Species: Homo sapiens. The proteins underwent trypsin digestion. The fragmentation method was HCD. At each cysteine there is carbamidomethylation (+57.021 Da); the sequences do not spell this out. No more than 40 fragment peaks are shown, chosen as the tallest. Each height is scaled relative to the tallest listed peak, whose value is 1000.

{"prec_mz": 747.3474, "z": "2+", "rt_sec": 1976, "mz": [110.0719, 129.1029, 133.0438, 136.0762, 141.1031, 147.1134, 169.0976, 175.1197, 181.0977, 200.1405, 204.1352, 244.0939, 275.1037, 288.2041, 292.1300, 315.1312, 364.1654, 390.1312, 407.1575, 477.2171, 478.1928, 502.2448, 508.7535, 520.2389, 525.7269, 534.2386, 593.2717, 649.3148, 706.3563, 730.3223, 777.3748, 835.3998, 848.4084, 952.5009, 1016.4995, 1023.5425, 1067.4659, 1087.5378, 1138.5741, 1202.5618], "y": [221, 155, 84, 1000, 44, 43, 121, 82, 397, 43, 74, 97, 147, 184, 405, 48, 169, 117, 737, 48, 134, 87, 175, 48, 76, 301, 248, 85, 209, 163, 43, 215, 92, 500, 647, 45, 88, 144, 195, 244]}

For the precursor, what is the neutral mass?
1492.680 Da, the result of (m/z minus 1.00728) times 2.

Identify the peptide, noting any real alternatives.
YQDAPAAQFM(+15.99)AHK, probability 99%

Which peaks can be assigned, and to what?
147.1134 is y1; 502.2448 is y4; 649.3148 is y5; 777.3748 is y6; 848.4084 is y7; 1016.4995 is y9; 508.7535 is y9^2; 1087.5378 is y10; 1202.5618 is y11; 292.1300 is b2; 407.1575 is b3; 478.1928 is b4; 129.1029 is y1-H2O; 952.5009 is y9-CH4SO; 1023.5425 is y10-CH4SO; 593.2717 is y11-NH3^2; 275.1037 is b2-NH3; 390.1312 is b3-NH3; 141.1031 is AP-CO internal; 169.0976 is AP internal; 244.0939 is QD internal; 315.1312 is QDA internal; 110.0719 is immonium H; 136.0762 is immonium Y